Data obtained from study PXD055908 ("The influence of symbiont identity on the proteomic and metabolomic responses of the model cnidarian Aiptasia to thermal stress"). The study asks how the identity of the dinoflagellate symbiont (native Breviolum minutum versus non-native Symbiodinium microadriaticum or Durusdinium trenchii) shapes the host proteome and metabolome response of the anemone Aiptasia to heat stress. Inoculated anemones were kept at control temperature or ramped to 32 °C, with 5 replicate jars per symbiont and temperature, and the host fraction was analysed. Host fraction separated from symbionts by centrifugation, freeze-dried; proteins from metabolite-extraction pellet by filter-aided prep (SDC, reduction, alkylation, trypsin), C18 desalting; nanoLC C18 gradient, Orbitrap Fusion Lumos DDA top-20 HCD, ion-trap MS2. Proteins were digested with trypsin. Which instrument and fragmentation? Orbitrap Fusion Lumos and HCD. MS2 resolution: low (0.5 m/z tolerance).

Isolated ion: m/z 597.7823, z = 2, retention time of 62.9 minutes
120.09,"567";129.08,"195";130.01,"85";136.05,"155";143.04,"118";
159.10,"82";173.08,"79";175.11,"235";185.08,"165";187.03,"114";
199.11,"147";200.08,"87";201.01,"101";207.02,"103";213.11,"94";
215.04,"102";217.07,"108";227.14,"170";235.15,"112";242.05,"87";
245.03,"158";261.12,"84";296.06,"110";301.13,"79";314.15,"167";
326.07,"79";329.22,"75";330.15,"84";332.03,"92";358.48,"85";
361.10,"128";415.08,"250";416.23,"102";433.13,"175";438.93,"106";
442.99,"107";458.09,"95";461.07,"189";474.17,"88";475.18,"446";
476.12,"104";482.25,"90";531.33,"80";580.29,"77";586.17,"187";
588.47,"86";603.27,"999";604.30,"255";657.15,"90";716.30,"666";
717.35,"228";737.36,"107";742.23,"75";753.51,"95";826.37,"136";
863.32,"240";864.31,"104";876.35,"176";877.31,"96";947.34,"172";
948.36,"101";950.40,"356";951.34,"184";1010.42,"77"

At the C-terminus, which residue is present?
R (arginine).

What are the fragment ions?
{"imm F": 120.09, "imm W": 159.10, "y_1": 175.11, "a_2": 217.07, "b_2": 245.03, "b_3": 332.03, "y_2": 361.10, "b_4-H2O": 461.07, "y_3": 475.18, "y_3 M+1": 476.12, "y_4-NH3": 586.17, "y_4": 603.27, "y_4 M+1": 604.30, "y_5": 716.30, "y_5 M+1": 717.35, "y_6": 863.32, "y_6 M+1": 864.31, "y_7": 950.40, "y_7 M+1": 951.34}

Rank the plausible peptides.
EDSFLQNWR
ID confidence: almost certain, 99%
Close rivals: none

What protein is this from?
Death domain-containing protein (A0A913XRE7), residues 518 to 526; the same sequence is also encoded elsewhere (other genes: 1).